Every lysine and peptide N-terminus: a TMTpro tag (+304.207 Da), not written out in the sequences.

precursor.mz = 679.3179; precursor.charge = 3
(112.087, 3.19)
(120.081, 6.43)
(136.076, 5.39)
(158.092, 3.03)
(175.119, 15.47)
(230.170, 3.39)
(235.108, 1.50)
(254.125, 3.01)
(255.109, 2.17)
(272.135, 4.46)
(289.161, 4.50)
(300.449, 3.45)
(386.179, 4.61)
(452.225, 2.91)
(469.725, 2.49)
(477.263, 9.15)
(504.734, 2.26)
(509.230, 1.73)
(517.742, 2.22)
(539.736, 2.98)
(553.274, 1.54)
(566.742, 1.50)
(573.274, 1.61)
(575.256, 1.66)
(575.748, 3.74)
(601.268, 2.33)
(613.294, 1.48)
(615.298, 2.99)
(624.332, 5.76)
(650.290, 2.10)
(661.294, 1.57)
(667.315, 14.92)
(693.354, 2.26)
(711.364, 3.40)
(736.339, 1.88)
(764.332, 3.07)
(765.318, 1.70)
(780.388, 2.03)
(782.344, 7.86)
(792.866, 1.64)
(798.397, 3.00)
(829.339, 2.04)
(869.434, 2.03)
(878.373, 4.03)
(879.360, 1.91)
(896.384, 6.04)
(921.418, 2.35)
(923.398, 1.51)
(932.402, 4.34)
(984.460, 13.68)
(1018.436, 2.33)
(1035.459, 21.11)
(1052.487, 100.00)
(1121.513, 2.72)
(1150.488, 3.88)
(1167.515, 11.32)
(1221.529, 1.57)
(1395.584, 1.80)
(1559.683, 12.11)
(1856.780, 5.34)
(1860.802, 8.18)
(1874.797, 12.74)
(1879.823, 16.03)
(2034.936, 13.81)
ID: GDFSSAN[Deamidated]NRDNTYNR (near certain, 99%)
Monoisotopic mass: 2034.9316 Da | Error: +0.1 ppm | Explained intensity: 72% | Protein: Fibrinogen alpha chain (FGA, P02671) | Position in protein: 115-129 | Organism: Homo sapiens | Order not shown by the fragments: G1-D2
Identified fragments: [(175.119, "y1+"), (289.161, "y2+"), (452.225, "y3+"), (553.274, "y4+"), (667.315, "y5+"), (782.344, "y6+"), (469.725, "y7++"), (1052.487, "y8+"), (1167.515, "y9+"), (1559.683, "y13+"), (477.263, "b2+"), (624.332, "b3+"), (711.364, "b4+"), (798.397, "b5+"), (869.434, "b6+"), (984.460, "b7+"), (792.866, "b12++"), (158.092, "y1-NH3+"), (272.135, "y2-NH3+"), (650.290, "y5-NH3+"), (764.332, "y6-H2O+"), (765.318, "y6-NH3+"), (921.418, "y7-NH3+"), (1035.459, "y8-NH3+"), (517.742, "y8-H2O++"), (1150.488, "y9-NH3+"), (575.256, "y9-H2O++"), (575.748, "y9-NH3++"), (1221.529, "y10-NH3+"), (1395.584, "y12-NH3+"), (829.339, "y14-NH3++"), (693.354, "b4-H2O+"), (780.388, "b5-H2O+"), (235.108, "internal-FS"), (386.179, "internal-N[Deamidated]NR"), (112.087, "imm(R-NH3)"), (120.081, "imm(F)"), (136.076, "imm(Y)")]

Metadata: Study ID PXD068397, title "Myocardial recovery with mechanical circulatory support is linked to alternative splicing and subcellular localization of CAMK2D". Sampled organism(s): Homo sapiens. Protease used: trypsin. The mass spectrometer was Q Exactive HF-X. The peak lists were processed by MaxQuant, which moves fragments of known charge to their 1+ m/z.